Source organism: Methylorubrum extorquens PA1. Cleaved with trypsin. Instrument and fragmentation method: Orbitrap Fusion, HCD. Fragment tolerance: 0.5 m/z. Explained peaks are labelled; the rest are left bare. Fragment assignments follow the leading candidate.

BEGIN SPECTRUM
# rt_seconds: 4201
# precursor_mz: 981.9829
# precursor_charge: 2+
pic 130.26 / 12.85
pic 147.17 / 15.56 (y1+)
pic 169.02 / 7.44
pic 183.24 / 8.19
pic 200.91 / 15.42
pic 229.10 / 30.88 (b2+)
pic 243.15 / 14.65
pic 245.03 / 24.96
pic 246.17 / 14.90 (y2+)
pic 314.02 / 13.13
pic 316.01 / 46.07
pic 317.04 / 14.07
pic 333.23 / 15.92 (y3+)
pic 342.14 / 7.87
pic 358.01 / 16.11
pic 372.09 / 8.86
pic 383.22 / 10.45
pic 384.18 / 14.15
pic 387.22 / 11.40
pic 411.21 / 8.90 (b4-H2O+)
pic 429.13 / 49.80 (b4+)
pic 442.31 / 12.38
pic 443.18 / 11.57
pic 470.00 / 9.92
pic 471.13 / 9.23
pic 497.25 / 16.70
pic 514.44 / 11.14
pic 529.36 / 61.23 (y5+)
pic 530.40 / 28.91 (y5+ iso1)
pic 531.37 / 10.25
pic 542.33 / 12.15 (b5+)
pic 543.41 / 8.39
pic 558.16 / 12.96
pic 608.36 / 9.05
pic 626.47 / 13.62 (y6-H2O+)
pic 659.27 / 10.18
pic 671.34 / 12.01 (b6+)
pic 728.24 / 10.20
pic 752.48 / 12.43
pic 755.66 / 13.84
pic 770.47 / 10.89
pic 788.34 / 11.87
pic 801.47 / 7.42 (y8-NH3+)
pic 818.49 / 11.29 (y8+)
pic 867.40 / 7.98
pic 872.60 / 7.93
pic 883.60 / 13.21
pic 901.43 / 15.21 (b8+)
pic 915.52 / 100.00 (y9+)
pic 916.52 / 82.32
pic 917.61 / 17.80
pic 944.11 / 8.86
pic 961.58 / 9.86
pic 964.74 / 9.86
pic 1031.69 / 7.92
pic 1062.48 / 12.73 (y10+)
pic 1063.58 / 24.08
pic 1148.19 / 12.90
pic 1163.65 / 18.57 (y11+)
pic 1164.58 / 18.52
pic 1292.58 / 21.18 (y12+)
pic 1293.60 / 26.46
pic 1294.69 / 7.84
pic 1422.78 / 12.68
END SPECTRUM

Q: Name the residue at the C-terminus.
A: Residue: lysine (K).

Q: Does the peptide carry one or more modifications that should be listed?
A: No modifications to list.

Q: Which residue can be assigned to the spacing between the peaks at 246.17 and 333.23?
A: With a residue mass of 87.03, serine (S) matches the gap of 87.06.

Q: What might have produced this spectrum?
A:
1. LDEALEETFPSSDPVSVK, probability 99%

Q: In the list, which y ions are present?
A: y1, y2, y3, y5, y8, y9, y10, y11 and y12.

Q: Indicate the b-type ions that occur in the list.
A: b2, b4, b5, b6 and b8.

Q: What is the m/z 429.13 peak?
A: The m/z 429.13 peak is b4+, meaning the first 4 residues (LDEA), charge 1+.

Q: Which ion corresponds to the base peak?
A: Peak m/z 915.52 -> y9+: the last 9 residues (PSSDPVSVK), charge 1+.